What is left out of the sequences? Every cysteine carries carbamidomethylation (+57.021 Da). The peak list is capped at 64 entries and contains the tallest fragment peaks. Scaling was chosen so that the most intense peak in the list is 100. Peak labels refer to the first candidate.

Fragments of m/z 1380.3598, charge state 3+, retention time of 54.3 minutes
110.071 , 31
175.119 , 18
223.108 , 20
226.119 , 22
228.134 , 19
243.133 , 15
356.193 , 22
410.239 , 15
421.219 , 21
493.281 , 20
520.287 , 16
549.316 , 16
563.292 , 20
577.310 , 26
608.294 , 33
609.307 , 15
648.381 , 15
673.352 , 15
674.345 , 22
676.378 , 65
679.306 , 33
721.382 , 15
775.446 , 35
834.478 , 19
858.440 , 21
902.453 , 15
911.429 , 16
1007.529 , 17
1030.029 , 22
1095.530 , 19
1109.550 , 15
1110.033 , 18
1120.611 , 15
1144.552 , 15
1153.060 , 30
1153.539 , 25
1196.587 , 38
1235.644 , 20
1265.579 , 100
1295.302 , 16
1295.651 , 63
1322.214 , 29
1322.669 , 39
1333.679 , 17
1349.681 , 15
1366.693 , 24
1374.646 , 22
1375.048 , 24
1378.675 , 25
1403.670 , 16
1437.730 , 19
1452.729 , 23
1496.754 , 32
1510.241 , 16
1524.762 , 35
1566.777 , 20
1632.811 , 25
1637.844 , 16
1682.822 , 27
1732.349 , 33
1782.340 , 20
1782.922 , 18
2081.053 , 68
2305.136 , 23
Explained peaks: y1 +R = 175.119, y8 = 911.429, y10 +AL = 1095.530, y11 +T = 1196.587, y12 +V = 1295.651, y13 +A = 1366.693, y14 +A = 1437.730, y15 +S = 1524.762, y16 +L = 1637.844, y20 = 2081.053, y21^2 +H = 1109.550, y27^2 = 1452.729, y28^2 +D = 1510.241, y29^2 +L = 1566.777, y31^2 +TM = 1682.822, y32^2 +V = 1732.349, y36^3 = 1295.302, b6 = 577.310, b7 +V = 676.378, b8 +V = 775.446, b10 +TM = 1007.529, b11 +L = 1120.611, b12 +D = 1235.644, b13 +N = 1349.681, b14 +F = 1496.754, b19^2 = 1030.029, y5-H2O = 563.292, b26-NH3^2 = 1378.675, a6 = 549.316, a7 = 648.381, int. NL = 228.134, int. PSHV = 421.219, int. PSHVV = 520.287, imm. H = 110.071
Assignment: AALPSHVVTMLDNFPTNLHPMSQLSAAVTALNSESTFAR (prob. 99%)
Modified residues: none; Molecular formula: C181H288N50O57S2; Mass error: -1.0 ppm; Intensity explained: 55%; Bond coverage: 20 of 38; From protein: Citrate synthase, mitochondrial (CS, Q29RK1); Location: 145-183; Precursor neutral mass: 4138.058 Da; Order not fixed by the main ion series: A1-L3, P4-H6, T9-M10, P15-L18, P20-Q23, A30-L31, N32-A38

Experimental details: organism=Bos taurus. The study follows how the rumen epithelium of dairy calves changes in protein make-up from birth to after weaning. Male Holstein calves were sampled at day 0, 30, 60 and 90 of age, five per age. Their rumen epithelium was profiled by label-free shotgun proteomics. Experimental condition: strain: Holstein; material: rumen epithelium. Protease: trypsin. Note that the data were acquired on Q Exactive HF with HCD fragmentation.